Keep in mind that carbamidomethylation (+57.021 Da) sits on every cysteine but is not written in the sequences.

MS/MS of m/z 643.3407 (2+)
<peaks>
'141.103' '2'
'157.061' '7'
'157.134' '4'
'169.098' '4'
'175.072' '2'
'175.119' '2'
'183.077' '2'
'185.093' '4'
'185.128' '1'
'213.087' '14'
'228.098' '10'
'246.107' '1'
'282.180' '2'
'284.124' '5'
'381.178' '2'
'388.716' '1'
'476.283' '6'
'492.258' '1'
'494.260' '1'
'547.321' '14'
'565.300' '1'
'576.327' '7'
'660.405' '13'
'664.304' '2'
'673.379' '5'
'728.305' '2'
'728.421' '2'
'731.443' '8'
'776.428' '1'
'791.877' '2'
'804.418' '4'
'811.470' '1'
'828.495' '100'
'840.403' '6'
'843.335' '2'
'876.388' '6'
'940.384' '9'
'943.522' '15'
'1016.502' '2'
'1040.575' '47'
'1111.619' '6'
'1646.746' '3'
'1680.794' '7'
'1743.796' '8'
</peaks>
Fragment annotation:
- y8+, 828.495
- y10+, 1040.575
- y9+, 943.522
- y5+, 547.321
- internal PD, 213.087
- y6+, 660.405
- b3-H2O+, 228.098
- y7+, 731.443
- b2-H2O+, 157.061
- y11+, 1111.619
- y4+, 476.283
- internal APD, 284.124
- internal PD-CO, 185.093
- internal AL-CO, 157.134
- internal AP, 169.098
- b2+, 175.072
- internal AP-CO, 141.103
- internal PAL, 282.180
- internal APDP, 381.178
- y1+, 175.119
- internal PDPAL, 494.260
- b3+, 246.107
- y8-NH3+, 811.470
- internal AL, 185.128
- internal PDPALA, 565.300
ID: SSAPDPALASTLR 99%
Formula: C54H92N16O20
Calculated monoisotopic mass: 1284.6674 Da
Backbone bonds with an ion: 9 of 12
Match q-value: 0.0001
Organism: Trichoplusia ni
Stretches of unproven order: S10-L12

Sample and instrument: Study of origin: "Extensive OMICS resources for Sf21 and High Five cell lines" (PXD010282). The study covers Spodoptera frugiperda and Trichoplusia ni. The sample: strain: High Five; material: cells; extract: tryptic peptides, high pH reversed-phase prefractionated; method: MaxQuant Andromeda peak list, HCD FTMS. Proteolytic enzyme: trypsin. Charge deconvolution was applied to those fragments whose charge was readable.